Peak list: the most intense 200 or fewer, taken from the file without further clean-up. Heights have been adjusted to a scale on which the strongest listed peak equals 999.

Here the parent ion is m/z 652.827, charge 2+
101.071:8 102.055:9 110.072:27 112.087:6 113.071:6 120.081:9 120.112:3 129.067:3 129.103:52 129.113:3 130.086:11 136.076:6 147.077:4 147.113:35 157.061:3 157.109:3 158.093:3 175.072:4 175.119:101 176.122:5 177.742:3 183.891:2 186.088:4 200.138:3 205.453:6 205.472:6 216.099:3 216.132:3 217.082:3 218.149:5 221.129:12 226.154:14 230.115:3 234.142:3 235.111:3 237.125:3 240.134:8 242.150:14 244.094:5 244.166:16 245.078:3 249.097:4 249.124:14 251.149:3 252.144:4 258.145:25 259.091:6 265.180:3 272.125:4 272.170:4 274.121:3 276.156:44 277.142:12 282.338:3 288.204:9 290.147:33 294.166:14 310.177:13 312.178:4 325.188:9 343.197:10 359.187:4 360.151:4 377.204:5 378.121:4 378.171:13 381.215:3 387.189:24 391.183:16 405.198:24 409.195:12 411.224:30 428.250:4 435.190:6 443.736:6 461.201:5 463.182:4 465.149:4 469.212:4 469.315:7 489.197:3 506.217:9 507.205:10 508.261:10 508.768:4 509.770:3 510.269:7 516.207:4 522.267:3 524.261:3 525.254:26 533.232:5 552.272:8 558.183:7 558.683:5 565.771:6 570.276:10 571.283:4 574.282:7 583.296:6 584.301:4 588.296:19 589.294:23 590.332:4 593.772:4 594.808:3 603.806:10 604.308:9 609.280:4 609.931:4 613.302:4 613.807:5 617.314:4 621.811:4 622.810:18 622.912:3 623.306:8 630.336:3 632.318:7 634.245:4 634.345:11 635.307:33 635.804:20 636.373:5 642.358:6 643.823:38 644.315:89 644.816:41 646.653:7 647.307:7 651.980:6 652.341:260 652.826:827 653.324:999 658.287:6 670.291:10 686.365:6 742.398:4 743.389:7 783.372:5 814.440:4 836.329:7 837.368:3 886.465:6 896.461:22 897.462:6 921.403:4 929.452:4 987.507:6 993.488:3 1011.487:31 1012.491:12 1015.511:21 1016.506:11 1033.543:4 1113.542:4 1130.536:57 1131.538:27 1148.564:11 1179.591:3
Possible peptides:
  HRDLLHNEDR (99%)
Mods: none; Formula: C53H85N21O18; Calculated mass: 1303.6381 Da; Share of listed intensity explained: 68%; Backbone bonds with an ion: 8 of 9; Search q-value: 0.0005; Protein match: Cleavage and polyadenylation specificity factor subunit 7 (CPSF7, Q8N684); Protein positions: 438-447; Organism: Homo sapiens; Precursor neutral mass: 1303.639 Da
Marked peaks:
* 102.055 = immonium E
* 110.072 = immonium H
* 112.087 = immonium R-NH3
* 129.113 = immonium R
* 157.109 = y1-H2O
* 158.093 = y1-NH3
* 175.119 = y1
* 176.122 = y1 13C
* 216.099 = internal-NE-CO
* 217.082 = internal-ED-CO
* 244.094 = internal-NE
* 245.078 = internal-ED
* 251.149 = internal-LH
* 276.156 = b2-H2O
* 277.142 = b2-NH3
* 290.147 = y2
* 294.166 = b2
* 391.183 = b3-H2O
* 409.195 = b3
* 443.736 = b7(2+)
* 508.261 = b8(2+)
* 516.207 = y4-NH3
* 533.232 = y4
* 565.771 = b9(2+)
* 643.823 = p-H2O(2+)
* 644.315 = p-NH3(2+)
* 644.816 = p-NH3(2+) 13C
* 652.826 = p(2+)
* 653.324 = p(2+) 13C
* 670.291 = y5
* 783.372 = y6
* 886.465 = b7
* 896.461 = y7
* 897.462 = y7 13C
* 987.507 = a8
* 1011.487 = y8
* 1012.491 = y8 13C
* 1015.511 = b8
* 1016.506 = b8 13C
* 1130.536 = b9
* 1131.538 = b9 13C

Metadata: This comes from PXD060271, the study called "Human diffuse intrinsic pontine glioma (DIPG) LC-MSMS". Material from Homo sapiens was analysed. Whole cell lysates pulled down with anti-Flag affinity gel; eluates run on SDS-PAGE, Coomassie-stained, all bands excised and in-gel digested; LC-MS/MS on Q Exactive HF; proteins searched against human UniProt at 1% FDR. The sample was digested using trypsin. Mass spectrometer Q Exactive HF, fragmentation HCD.